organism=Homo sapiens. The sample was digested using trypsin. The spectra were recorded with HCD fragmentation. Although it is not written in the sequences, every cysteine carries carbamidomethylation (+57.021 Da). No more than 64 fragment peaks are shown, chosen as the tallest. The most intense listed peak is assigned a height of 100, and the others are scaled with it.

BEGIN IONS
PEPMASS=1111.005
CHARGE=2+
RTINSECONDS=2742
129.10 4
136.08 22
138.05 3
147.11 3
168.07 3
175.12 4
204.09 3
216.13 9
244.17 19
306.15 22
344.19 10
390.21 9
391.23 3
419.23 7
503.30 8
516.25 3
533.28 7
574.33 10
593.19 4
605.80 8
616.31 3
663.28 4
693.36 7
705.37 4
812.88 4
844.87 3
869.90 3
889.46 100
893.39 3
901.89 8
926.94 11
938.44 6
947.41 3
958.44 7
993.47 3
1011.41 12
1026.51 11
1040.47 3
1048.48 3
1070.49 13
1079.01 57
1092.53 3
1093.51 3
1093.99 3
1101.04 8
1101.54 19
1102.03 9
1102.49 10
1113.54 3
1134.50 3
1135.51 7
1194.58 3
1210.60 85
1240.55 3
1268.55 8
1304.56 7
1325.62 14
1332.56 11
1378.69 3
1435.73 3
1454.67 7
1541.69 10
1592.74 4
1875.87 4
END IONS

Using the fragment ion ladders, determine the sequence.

The precursor appears at m/z 1111.005 with charge 2+; its neutral mass is 2219.995 Da.

The y-ion series, read from the C-terminus, with a start of 19.018 (water plus a proton):
y1 175.12: +156.10 = R
y3 390.21: +215.09 = possibly N + T, or Q + S
y4 503.30: +113.09 = L/I
y5 574.33: +71.03 = A
y6 705.37: +131.04 = M
y8 889.46: +184.09 = possibly P + S
y9 1026.51: +137.05 = H
y10 1113.54: +87.03 = S
y11 1210.60: +97.06 = P
y12 1325.62: +115.02 = D
y13 1454.67: +129.05 = E
y14 1541.69: +87.02 = S
Going from the last y ion to the whole peptide (MH+): 679.31 = a stretch that the mass alone does not identify

The b series goes from the N-terminus, and its starting value is a proton (1.007):
b? 306.15: +305.14 = a stretch that the mass alone does not identify
b? 419.23: +113.08 = L/I
b? 533.28: +114.05 = N
b? 1011.41: +478.13 = a stretch that the mass alone does not identify
b? 1332.56: +321.15 = a stretch that the mass alone does not identify

Across the two ladders, b 533.28 to the complement of y 1541.69: 147.04 = M(+15.99)

Putting the steps together: {305.14}LNM[+15.9949]SEDPSH{184.09}MAL{215.09}R. This is not a full sequence. I and L are not distinguished.

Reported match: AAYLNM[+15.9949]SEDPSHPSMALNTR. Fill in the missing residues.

- AAY: calculated 305.138, observed 305.14
- PS: calculated 184.085, observed 184.09
- NT: calculated 215.091, observed 215.09
Whole peptide: calculated 2219.994 Da, measured 2219.995.

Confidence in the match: firm
Fragment annotation: [(136.08, "imm(Y)"), (175.12, "y1"), (306.15, "b3"), (390.21, "y3"), (391.23, "a4"), (419.23, "b4"), (503.30, "y4"), (516.25, "b5-17"), (533.28, "b5"), (574.33, "y5"), (605.80, "y11^2+"), (616.31, "b6-64"), (663.28, "b6-17"), (705.37, "y6"), (812.88, "y15-64^2+"), (844.87, "y15^2+"), (869.90, "y16-64^2+"), (889.46, "y8"), (893.39, "y16-17^2+"), (901.89, "y16^2+"), (947.41, "b9-64"), (958.44, "y17^2+"), (1011.41, "b9"), (1026.51, "y9"), (1079.01, "p-64^2+"), (1102.49, "p-17^2+"), (1113.54, "y10"), (1210.60, "y11"), (1268.55, "b12-64"), (1304.56, "a12"), (1325.62, "y12"), (1332.56, "b12"), (1454.67, "y13"), (1541.69, "y14")]